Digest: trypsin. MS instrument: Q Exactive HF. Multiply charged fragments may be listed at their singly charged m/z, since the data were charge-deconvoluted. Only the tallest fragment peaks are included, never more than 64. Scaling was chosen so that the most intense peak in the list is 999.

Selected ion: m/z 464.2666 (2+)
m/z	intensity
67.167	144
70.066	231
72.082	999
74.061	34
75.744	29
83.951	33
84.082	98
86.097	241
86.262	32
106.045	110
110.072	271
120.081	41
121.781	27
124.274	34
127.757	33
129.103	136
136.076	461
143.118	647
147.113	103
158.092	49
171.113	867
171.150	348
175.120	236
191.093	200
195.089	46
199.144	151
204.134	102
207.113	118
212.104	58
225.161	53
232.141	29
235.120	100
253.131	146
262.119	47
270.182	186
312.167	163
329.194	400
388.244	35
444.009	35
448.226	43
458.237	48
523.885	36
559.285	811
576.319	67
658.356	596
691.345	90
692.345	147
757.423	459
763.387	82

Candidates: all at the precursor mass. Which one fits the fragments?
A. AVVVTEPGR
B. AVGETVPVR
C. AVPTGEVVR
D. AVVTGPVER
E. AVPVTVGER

Final answer: A, AVVVTEPGR. b and y ions matched to peaks: 9 for A, 3 for B, 3 for C, 5 for D and 3 for E.

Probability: 99%
Peak identities:
* 70.066 = imm. P
* 72.082 = imm. V
* 74.061 = imm. T
* 143.118 = a2
* 158.092 = y1-NH3
* 171.113 = b2
* 171.150 = internal-VV-CO
* 175.120 = y1
* 199.144 = internal-VV
* 232.141 = y2
* 270.182 = b3
* 312.167 = y3-NH3
* 329.194 = y3
* 458.237 = y4
* 559.285 = y5
* 658.356 = y6
* 757.423 = y7